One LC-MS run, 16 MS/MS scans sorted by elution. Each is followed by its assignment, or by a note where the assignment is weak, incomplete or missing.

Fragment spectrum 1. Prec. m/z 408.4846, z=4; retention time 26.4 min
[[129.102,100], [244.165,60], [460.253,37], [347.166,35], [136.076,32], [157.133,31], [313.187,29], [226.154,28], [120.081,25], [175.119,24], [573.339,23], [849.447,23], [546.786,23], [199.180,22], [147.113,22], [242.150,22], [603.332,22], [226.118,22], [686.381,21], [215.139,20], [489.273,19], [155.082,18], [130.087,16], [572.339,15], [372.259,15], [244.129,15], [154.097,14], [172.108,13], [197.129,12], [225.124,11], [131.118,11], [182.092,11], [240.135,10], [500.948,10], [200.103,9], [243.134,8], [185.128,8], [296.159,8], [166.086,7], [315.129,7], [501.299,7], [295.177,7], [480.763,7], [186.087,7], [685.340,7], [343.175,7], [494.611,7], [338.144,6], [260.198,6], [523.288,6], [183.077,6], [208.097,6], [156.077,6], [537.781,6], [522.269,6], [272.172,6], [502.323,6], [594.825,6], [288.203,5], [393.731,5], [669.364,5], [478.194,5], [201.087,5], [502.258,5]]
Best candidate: IQALLDKYNAEKPK
Chance of being right: 99%
Observed mass: 1629.909 Da
Fragment matches:
m/z 147.113: y1+
m/z 244.165: y2+
m/z 372.259: y3+
m/z 501.299: y4+
m/z 572.339: y5+
m/z 686.381: y6+
m/z 849.447: y7+
m/z 489.273: y8++
m/z 546.786: y9++
m/z 603.332: y10++
m/z 242.150: b2+
m/z 313.187: b3+
m/z 129.102: y1-H2O+
m/z 130.087: y1-NH3+
m/z 226.154: y2-H2O+
m/z 480.763: y8-NH3++
m/z 537.781: y9-H2O++
m/z 225.124: b2-NH3+
m/z 295.177: b3-H2O+
m/z 296.159: b3-NH3+
m/z 315.129: internal NAE
m/z 478.194: internal YNAE
m/z 136.076: imm Y

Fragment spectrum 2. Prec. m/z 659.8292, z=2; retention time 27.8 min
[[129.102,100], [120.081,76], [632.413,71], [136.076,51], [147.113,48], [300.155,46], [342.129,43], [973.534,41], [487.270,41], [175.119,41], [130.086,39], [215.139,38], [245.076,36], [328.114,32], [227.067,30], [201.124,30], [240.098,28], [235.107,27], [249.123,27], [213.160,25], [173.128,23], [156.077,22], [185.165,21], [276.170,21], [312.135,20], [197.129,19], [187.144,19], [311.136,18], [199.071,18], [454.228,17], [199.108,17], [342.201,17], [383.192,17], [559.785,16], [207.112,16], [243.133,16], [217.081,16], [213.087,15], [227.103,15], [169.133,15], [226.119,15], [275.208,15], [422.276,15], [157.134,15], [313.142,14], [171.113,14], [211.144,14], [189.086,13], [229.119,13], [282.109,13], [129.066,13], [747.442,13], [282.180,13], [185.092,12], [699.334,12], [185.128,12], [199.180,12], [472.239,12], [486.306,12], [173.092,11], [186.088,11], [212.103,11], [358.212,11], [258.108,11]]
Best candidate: EDTPEDPLFKK
Chance of being right: 99%
Observed mass: 1317.644 Da
Fragment matches:
m/z 147.113: y1+
m/z 275.208: y2+
m/z 422.276: y3+
m/z 632.413: y5+
m/z 747.442: y6+
m/z 973.534: y8+
m/z 487.270: y8++
m/z 245.076: b2+
m/z 129.102: y1-H2O+
m/z 130.086: y1-NH3+
m/z 227.067: b2-H2O+
m/z 328.114: b3-H2O+
m/z 217.081: a2+
m/z 342.129: internal PED
m/z 358.212: internal PLF
m/z 486.306: internal PLFK
m/z 699.334: internal PEDPLF
m/z 120.081: imm F

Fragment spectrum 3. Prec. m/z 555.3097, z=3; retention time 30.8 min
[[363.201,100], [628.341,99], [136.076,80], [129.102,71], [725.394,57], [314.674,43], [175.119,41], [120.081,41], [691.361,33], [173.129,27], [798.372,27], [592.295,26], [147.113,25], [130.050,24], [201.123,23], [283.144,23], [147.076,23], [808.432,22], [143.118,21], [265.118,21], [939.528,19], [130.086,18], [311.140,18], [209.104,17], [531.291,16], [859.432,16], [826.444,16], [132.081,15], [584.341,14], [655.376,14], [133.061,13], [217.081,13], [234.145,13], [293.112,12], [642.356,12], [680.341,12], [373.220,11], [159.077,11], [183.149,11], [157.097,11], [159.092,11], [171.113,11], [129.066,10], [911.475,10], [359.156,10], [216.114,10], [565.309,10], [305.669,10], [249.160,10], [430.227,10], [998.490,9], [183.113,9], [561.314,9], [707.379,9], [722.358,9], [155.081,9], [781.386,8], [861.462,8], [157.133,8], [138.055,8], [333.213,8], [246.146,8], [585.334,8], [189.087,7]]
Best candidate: KGQGLTGPSLPPGTPTR
Chance of being right: 99%
Observed mass: 1662.907 Da
Fragment matches:
m/z 175.119: y1+
m/z 373.220: y3+
m/z 531.291: y5+
m/z 628.341: y6+
m/z 314.674: y6++
m/z 725.394: y7+
m/z 363.201: y7++
m/z 585.334: b6+
m/z 642.356: b7+
m/z 826.444: b9+
m/z 939.528: b10+
m/z 305.669: y6-H2O++
m/z 707.379: y7-H2O+
m/z 808.432: b9-H2O+
Further peaks fit a co-eluting peptide: KADIGVAM[Oxidation]GIVGSDVSK, charge 3, m/z 554.96; its peaks: y1+ 147.113, y2+ 234.145, y3+ 333.213, b6+ 584.341, y6+ 592.295, b7+ 655.376, y7+ 691.361, b9+ 859.432, y9+ 861.462

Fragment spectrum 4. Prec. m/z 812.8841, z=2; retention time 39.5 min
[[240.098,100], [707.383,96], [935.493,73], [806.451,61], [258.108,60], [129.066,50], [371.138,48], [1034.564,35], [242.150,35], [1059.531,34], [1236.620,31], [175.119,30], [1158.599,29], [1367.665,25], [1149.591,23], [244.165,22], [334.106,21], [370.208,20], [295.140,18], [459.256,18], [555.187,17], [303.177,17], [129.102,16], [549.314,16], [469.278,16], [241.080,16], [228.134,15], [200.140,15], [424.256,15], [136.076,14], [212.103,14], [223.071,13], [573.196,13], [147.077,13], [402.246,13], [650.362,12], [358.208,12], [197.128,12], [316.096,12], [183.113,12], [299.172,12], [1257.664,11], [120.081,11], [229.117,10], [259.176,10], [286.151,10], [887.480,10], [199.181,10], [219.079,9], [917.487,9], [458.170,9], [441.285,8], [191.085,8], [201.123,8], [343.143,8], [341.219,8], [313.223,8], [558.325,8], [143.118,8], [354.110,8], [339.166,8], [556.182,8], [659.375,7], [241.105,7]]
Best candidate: EQMSDVEVGTFVQR
Chance of being right: 99%
Observed mass: 1623.754 Da
Fragment matches:
m/z 175.119: y1+
m/z 303.177: y2+
m/z 402.246: y3+
m/z 549.314: y4+
m/z 650.362: y5+
m/z 707.383: y6+
m/z 806.451: y7+
m/z 935.493: y8+
m/z 1034.564: y9+
m/z 1149.591: y10+
m/z 1236.620: y11+
m/z 1367.665: y12+
m/z 258.108: b2+
m/z 286.151: y2-NH3+
m/z 917.487: y8-H2O+
m/z 240.098: b2-H2O+
m/z 241.080: b2-NH3+
m/z 371.138: b3-H2O+
m/z 458.170: b4-H2O+
m/z 573.196: b5-H2O+
m/z 191.085: internal MS-CO
m/z 200.140: internal VQ-CO
m/z 201.123: internal VE-CO
m/z 219.079: internal MS
m/z 228.134: internal VQ
m/z 229.117: internal VE
m/z 316.096: internal MSD-H2O
m/z 334.106: internal MSD
m/z 120.081: imm F

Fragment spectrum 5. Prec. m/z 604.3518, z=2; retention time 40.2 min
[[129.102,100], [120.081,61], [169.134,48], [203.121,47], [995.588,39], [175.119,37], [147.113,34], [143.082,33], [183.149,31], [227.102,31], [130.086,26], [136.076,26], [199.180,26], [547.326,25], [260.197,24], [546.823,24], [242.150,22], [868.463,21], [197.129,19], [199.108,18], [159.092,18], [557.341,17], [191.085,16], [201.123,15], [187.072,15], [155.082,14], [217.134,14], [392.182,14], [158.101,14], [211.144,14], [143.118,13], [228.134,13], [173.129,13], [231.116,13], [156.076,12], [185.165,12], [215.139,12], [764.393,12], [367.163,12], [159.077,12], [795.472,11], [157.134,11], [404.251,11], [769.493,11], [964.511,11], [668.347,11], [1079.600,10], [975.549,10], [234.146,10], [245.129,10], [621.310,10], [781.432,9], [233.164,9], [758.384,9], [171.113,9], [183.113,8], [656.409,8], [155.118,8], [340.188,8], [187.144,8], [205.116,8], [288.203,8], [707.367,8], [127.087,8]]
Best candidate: KSFLELTELK
Chance of being right: 90%
Observed mass: 1206.689 Da
Fragment matches:
m/z 147.113: y1+
m/z 260.197: y2+
m/z 1079.600: y9+
m/z 129.102: y1-H2O+
m/z 130.086: y1-NH3+
m/z 975.549: y8-NH3+
m/z 199.108: b2-NH3+
m/z 120.081: imm F

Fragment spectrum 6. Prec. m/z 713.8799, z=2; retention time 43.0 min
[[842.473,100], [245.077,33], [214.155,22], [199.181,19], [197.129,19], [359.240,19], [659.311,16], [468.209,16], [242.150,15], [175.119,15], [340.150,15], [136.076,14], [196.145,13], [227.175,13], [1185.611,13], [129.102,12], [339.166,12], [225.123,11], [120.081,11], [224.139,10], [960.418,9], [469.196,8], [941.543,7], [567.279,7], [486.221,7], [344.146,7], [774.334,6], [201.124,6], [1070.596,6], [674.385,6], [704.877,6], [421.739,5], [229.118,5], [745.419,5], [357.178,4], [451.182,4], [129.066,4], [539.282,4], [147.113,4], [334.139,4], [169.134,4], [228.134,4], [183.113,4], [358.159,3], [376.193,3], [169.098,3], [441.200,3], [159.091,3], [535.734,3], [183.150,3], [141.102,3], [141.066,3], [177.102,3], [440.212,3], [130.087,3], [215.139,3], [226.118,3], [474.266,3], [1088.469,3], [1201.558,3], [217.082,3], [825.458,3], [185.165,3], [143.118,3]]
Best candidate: QLDEVPASIDALR
Chance of being right: 99%
Observed mass: 1425.745 Da
Fragment matches:
m/z 175.119: y1+
m/z 359.240: y3+
m/z 474.266: y4+
m/z 674.385: y6+
m/z 745.419: y7+
m/z 842.473: y8+
m/z 421.739: y8++
m/z 941.543: y9+
m/z 1185.611: y11+
m/z 242.150: b2+
m/z 357.178: b3+
m/z 486.221: b4+
m/z 224.139: b2-H2O+
m/z 225.123: b2-NH3+
m/z 339.166: b3-H2O+
m/z 340.150: b3-NH3+
m/z 468.209: b4-H2O+
m/z 469.196: b4-NH3+
m/z 567.279: b5-H2O+
m/z 214.155: a2+
m/z 704.877: parent-H2O++
m/z 141.102: internal PA-CO
m/z 169.098: internal PA
m/z 169.134: internal VP-CO
m/z 183.113: internal SI-H2O
m/z 197.129: internal VP
m/z 201.124: internal SI
m/z 217.082: internal DE-CO
m/z 229.118: internal LD
m/z 245.077: internal DE
m/z 344.146: internal DEV
m/z 358.159: internal LDE
m/z 441.200: internal DEVP

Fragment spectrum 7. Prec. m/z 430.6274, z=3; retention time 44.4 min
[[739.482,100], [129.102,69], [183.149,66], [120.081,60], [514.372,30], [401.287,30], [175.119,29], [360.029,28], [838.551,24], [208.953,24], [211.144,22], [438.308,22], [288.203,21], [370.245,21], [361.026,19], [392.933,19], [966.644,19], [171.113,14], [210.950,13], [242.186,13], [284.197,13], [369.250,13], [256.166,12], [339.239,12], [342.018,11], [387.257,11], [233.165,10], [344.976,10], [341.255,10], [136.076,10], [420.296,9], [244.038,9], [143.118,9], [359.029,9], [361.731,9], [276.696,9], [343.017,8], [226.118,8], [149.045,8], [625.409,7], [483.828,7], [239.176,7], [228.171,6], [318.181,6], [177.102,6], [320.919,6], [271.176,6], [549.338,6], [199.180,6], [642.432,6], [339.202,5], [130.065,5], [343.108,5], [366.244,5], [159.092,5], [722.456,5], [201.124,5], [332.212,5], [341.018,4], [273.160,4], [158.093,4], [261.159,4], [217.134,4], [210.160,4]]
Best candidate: IPIKVPQLILR
Chance of being right: 99%
Observed mass: 1288.860 Da
Fragment matches:
m/z 175.119: y1+
m/z 288.203: y2+
m/z 401.287: y3+
m/z 514.372: y4+
m/z 642.432: y5+
m/z 739.482: y6+
m/z 370.245: y6++
m/z 838.551: y7+
m/z 966.644: y8+
m/z 483.828: y8++
m/z 392.933: y10+++
m/z 211.144: b2+
m/z 158.093: y1-NH3+
m/z 271.176: y2-NH3+
m/z 625.409: y5-NH3+
m/z 722.456: y6-NH3+
m/z 361.731: y6-NH3++
m/z 183.149: a2+
m/z 226.118: internal PQ
m/z 228.171: internal KV
m/z 242.186: internal IK
m/z 339.202: internal PQL
m/z 339.239: internal PIK
m/z 341.255: internal IKV
m/z 438.308: internal PIKV

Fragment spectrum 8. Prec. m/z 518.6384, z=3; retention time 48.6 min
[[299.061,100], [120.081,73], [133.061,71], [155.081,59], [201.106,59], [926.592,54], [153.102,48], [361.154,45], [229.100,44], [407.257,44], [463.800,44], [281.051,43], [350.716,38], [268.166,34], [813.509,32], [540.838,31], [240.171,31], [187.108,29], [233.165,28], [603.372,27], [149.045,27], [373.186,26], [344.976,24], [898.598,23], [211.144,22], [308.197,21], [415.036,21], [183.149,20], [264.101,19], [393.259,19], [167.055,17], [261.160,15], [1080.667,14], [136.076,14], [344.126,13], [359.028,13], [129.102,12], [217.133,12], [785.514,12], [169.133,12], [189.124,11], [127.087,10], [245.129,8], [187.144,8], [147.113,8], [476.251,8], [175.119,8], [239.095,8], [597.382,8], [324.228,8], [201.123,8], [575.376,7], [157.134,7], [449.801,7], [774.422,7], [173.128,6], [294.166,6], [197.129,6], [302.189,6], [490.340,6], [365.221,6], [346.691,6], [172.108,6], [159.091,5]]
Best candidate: TGSDLGIPKNPTIIK
Chance of being right: 80%
Other contenders: something else, probability 20%
Observed mass: 1552.893 Da
Fragment matches:
m/z 147.113: y1+
m/z 187.144: y3++
m/z 813.509: y7+
m/z 407.257: y7++
m/z 1080.667: y10+
m/z 540.838: y10++
m/z 597.382: y11++
m/z 129.102: y1-H2O+

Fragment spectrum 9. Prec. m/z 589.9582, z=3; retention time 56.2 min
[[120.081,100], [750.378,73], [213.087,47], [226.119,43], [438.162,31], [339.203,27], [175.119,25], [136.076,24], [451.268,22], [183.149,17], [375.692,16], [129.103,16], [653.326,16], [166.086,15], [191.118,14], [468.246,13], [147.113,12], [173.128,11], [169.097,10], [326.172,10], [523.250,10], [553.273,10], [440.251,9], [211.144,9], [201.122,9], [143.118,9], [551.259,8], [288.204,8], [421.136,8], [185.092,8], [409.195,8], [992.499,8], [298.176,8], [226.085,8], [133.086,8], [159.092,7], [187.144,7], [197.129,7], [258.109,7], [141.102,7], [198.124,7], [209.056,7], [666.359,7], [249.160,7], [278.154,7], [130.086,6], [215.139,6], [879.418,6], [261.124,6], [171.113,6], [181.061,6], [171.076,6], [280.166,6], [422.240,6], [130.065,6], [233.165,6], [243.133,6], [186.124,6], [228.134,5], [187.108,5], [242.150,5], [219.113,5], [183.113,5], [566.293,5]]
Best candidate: [Gln->pyro-Glu]-QNPDIPQLEPSDYLR
Chance of being right: 99%
Observed mass: 1766.853 Da
Fragment matches:
m/z 175.119: y1+
m/z 288.204: y2+
m/z 451.268: y3+
m/z 566.293: y4+
m/z 653.326: y5+
m/z 750.378: y6+
m/z 375.692: y6++
m/z 879.418: y7+
m/z 992.499: y8+
m/z 226.085: b2+
m/z 438.162: b4+
m/z 209.056: b2-NH3+
m/z 421.136: b4-NH3+
m/z 326.172: internal PDI
m/z 339.203: internal IPQ
m/z 468.246: internal PQLE
m/z 136.076: imm Y

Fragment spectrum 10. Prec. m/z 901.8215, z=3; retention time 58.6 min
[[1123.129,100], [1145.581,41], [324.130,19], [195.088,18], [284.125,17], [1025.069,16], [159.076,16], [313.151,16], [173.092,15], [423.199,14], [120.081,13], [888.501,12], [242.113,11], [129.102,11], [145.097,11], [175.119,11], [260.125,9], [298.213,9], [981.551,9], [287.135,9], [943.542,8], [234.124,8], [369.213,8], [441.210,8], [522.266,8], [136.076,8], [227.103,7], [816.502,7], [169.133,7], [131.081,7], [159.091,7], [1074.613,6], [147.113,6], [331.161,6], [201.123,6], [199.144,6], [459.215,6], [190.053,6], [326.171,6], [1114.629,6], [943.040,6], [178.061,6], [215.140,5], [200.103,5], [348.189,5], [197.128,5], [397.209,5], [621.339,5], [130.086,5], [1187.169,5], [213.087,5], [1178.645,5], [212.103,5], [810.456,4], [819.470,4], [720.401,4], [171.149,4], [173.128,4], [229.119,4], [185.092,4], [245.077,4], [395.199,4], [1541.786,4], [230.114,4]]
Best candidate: TASAQPVSSVGVLGLGTMGRGIAISFAR
Chance of being right: 90%
Observed mass: 2702.443 Da
Fragment matches:
m/z 175.119: y1+
m/z 1178.645: y11+
m/z 810.456: y16++
m/z 888.501: y18++
m/z 981.551: y20++
m/z 1025.069: y21++
m/z 1074.613: y22++
m/z 1123.129: y23++
m/z 1187.169: y24++
m/z 173.092: b2+
m/z 260.125: b3+
m/z 331.161: b4+
m/z 459.215: b5+
m/z 242.113: b3-H2O+
m/z 313.151: b4-H2O+
m/z 441.210: b5-H2O+
m/z 145.097: a2+
m/z 131.081: internal AS-CO
m/z 159.076: internal AS
m/z 169.133: internal PV-CO
m/z 173.128: internal IS-CO
m/z 197.128: internal PV
m/z 200.103: internal AQ
m/z 201.123: internal IS
m/z 212.103: internal ASA-H2O
m/z 230.114: internal ASA
m/z 287.135: internal SAQ
m/z 298.213: internal IAI
m/z 348.189: internal ISF
m/z 120.081: imm F
Further peaks fit a co-eluting peptide: GHEVVVVVPEVSWQLTKPLNFVVK, charge 3, m/z 901.84; its peaks: y1+ 147.113, b2+ 195.088, b3+ 324.130, b4+ 423.199, b5+ 522.266, b6+ 621.339, b7+ 720.401, y7+ 816.502, b8+ 819.470

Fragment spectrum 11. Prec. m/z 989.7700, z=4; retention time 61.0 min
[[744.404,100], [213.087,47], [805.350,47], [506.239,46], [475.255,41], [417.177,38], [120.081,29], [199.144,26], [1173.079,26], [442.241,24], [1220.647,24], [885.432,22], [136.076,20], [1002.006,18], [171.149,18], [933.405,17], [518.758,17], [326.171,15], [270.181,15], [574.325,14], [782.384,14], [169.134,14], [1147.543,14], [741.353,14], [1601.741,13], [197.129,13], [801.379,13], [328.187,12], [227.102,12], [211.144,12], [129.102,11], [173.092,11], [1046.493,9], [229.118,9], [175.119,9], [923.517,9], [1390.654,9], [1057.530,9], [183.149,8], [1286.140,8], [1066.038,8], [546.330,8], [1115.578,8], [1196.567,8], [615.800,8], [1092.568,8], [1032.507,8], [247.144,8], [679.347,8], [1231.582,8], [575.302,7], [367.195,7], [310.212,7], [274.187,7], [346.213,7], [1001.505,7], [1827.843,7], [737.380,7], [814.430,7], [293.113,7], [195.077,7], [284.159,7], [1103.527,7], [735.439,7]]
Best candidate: VVAPLKLDQESYETSIPVSTPAGSLLLTIQPSDPM[Oxidation]SR
Chance of being right: 60%
Other contenders: something else, probability 40%
Observed mass: 3955.051 Da
Fragment matches:
m/z 175.119: y1+
m/z 506.239: y4+
m/z 805.350: y7+
m/z 933.405: y8+
m/z 1046.493: y9+
m/z 1147.543: y10+
m/z 199.144: b2+
m/z 270.181: b3+
m/z 442.241: y4-CH4SO+
m/z 741.353: y7-CH4SO+
m/z 171.149: a2+
m/z 284.159: internal PVS
m/z 310.212: internal IPV
m/z 136.076: imm Y

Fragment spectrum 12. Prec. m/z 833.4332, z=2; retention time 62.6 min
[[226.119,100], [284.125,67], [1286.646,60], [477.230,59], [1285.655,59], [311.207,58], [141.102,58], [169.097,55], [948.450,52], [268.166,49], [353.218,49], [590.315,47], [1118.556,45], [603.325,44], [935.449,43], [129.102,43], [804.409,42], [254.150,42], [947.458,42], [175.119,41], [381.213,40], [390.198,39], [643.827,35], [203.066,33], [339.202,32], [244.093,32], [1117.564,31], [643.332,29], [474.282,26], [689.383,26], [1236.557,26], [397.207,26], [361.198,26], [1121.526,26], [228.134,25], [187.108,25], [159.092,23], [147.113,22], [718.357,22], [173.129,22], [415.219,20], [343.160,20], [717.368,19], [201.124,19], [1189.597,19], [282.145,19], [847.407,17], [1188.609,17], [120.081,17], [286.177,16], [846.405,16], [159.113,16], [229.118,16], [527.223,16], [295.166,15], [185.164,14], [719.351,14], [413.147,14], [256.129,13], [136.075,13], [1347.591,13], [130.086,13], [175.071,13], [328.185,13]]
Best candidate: [Gln->pyro-Glu]-QGIVPAGLTENELWR
Chance of being right: 99%
Observed mass: 1664.852 Da
Fragment matches:
m/z 175.119: y1+
m/z 361.198: y2+
m/z 474.282: y3+
m/z 603.325: y4+
m/z 717.368: y5+
m/z 846.405: y6+
m/z 947.458: y7+
m/z 1117.564: y9+
m/z 1188.609: y10+
m/z 1285.655: y11+
m/z 643.332: y11++
m/z 282.145: b3+
m/z 381.213: b4+
m/z 254.150: a3+
m/z 353.218: a4+
m/z 226.119: internal PAG
m/z 268.166: internal VPA
m/z 339.202: internal PAGL
m/z 159.092: imm W
m/z 847.407: y6+ isotope

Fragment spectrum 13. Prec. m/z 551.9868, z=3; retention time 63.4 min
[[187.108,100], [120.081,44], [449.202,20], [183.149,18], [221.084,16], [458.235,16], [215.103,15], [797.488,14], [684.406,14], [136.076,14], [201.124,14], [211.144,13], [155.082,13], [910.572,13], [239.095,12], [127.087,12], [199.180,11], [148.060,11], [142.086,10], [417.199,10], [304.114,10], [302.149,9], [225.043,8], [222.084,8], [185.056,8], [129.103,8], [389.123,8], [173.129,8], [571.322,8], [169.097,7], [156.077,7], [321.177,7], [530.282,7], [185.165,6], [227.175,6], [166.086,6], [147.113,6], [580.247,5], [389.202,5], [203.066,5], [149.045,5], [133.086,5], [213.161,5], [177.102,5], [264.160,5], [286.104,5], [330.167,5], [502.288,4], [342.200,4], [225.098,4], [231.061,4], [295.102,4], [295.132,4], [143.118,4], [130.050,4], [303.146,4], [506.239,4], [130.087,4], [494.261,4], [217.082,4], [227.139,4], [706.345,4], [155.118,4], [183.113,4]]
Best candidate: DVLSTDILILIHSSK
Chance of being right: 99%
Observed mass: 1652.939 Da
Fragment matches:
m/z 147.113: y1+
m/z 321.177: y3+
m/z 458.235: y4+
m/z 571.322: y5+
m/z 684.406: y6+
m/z 797.488: y7+
m/z 910.572: y8+
m/z 215.103: b2+
m/z 129.103: y1-H2O+
m/z 130.087: y1-NH3+
m/z 187.108: a2+
m/z 286.104: internal STD-H2O
m/z 304.114: internal STD
m/z 330.167: internal TDI
m/z 342.200: internal DIL
m/z 417.199: internal LSTD

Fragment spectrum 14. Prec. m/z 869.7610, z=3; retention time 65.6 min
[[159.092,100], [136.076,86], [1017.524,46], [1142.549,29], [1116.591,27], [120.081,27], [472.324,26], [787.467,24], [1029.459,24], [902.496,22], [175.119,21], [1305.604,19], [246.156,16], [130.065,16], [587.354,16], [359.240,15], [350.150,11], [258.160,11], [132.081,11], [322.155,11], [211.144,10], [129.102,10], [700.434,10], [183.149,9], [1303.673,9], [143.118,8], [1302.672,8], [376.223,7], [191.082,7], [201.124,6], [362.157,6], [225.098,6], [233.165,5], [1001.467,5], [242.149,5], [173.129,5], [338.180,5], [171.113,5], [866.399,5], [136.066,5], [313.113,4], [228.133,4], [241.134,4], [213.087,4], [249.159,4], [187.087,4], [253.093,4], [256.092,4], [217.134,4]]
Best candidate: GLAVDHDTGYIYWVDDSLDIIAR
Chance of being right: 99%
Observed mass: 2606.261 Da
Fragment matches:
m/z 175.119: y1+
m/z 246.156: y2+
m/z 359.240: y3+
m/z 472.324: y4+
m/z 587.354: y5+
m/z 700.434: y6+
m/z 787.467: y7+
m/z 902.496: y8+
m/z 1017.524: y9+
m/z 1116.591: y10+
m/z 1302.672: y11+
m/z 171.113: b2+
m/z 242.149: b3+
m/z 866.399: b9+
m/z 1029.459: b10+
m/z 1142.549: b11+
m/z 1305.604: b12+
m/z 143.118: a2+
m/z 1001.467: a10+
m/z 173.129: internal SL-CO
m/z 201.124: internal SL
m/z 225.098: internal DH-CO
m/z 253.093: internal DH
m/z 322.155: internal YW-CO
m/z 350.150: internal YW
m/z 136.076: imm Y
m/z 159.092: imm W
m/z 1303.673: y11+ isotope

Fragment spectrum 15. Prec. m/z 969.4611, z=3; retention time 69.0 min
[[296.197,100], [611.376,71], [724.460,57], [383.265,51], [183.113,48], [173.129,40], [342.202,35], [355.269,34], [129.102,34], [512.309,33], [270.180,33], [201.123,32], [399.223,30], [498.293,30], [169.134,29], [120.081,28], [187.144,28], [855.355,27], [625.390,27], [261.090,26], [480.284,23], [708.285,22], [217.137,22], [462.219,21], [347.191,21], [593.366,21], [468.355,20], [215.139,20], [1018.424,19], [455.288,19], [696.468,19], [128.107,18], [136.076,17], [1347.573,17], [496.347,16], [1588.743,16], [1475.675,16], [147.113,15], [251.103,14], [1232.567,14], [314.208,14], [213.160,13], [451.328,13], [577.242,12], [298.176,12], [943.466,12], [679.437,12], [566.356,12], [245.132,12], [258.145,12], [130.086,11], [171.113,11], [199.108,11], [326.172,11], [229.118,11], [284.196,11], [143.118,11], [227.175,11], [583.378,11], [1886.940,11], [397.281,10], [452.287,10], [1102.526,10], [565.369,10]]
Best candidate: VTLMEEGFNPTVIKDTLYFMDDAEK
Chance of being right: 90%
Observed mass: 2905.361 Da
Fragment matches:
m/z 147.113: y1+
m/z 347.191: y3+
m/z 462.219: y4+
m/z 577.242: y5+
m/z 708.285: y6+
m/z 855.355: y7+
m/z 1018.424: y8+
m/z 1347.573: y11+
m/z 1475.675: y12+
m/z 1588.743: y13+
m/z 943.466: y16++
m/z 1102.526: y19++
m/z 201.123: b2+
m/z 314.208: b3+
m/z 129.102: y1-H2O+
m/z 130.086: y1-NH3+
m/z 258.145: y2-H2O+
m/z 183.113: b2-H2O+
m/z 296.197: b3-H2O+
m/z 173.129: a2+
m/z 298.176: internal PTV
m/z 120.081: imm F
m/z 136.076: imm Y

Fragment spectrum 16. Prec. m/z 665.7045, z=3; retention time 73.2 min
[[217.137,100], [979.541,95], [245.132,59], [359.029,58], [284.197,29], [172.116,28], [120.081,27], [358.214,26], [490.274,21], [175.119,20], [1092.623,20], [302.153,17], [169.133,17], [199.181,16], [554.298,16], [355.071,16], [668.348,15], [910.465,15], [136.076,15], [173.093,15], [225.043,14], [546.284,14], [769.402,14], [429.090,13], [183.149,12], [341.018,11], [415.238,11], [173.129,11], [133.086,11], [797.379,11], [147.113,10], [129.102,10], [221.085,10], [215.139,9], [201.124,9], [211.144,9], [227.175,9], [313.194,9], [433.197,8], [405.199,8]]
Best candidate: MLLMMGLLLPLTYAMKR
Chance of being right: 90%
Observed mass: 1994.092 Da
Fragment matches:
m/z 175.119: y1+
m/z 769.402: y6+
m/z 979.541: y8+
m/z 490.274: y8++
m/z 1092.623: y9+
m/z 245.132: b2+
m/z 358.214: b3+
m/z 217.137: a2+
m/z 183.149: internal LP-CO
m/z 199.181: internal LL-CO
m/z 211.144: internal LP
m/z 215.139: internal LT
m/z 227.175: internal LL
m/z 284.197: internal GLL
m/z 302.153: internal MGL
m/z 415.238: internal MGLL
m/z 433.197: internal LMMG
m/z 136.076: imm Y

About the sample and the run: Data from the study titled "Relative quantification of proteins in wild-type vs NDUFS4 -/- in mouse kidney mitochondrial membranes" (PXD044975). Sample organism: Mus musculus. The study examines how loss of complex I subunit NDUFS4, in a mouse model of Leigh syndrome, affects complex I structure, assembly and function. This dataset gives label-free relative quantification of proteins in kidney mitochondrial membranes from wild-type and ndufs4 knockout littermates, with repeated injections of one sample per genotype. Protease for the digest: trypsin. Acquired on Q Exactive HF with HCD.